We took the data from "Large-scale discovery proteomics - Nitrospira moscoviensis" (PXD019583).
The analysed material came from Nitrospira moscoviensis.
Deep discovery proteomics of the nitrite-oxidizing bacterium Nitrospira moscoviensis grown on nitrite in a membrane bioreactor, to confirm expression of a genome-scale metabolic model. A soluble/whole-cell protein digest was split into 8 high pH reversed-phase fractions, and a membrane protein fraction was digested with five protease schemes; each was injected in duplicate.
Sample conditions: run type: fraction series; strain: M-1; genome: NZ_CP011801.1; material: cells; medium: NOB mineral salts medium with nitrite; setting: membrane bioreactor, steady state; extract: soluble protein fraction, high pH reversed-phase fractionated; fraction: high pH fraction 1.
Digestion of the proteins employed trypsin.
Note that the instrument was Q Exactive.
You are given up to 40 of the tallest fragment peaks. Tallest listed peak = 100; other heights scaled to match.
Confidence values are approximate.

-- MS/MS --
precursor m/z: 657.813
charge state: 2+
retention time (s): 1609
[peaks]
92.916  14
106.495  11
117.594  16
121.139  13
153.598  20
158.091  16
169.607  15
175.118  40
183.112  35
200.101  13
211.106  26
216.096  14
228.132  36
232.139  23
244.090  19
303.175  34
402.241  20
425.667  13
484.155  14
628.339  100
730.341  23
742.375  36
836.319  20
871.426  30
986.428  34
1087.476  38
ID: LNTDENPEVAGR
How sure: confident, 99%
Other possibilities: none close
Mods: none | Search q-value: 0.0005 | Organism: Nitrospira moscoviensis | Neutral mass: 1313.611 Da | Residues the ladder does not order: L1-N2, P7-E8
Fragment matches: y1-NH3 158.09, y1 175.12, b2-NH3 211.11, internal NT 216.10, b2 228.13, y2 232.14, internal EN 244.09, y3 303.18, y4 402.24, y6 628.34, y7 742.38, y8 871.43, y9 986.43, y10 1087.48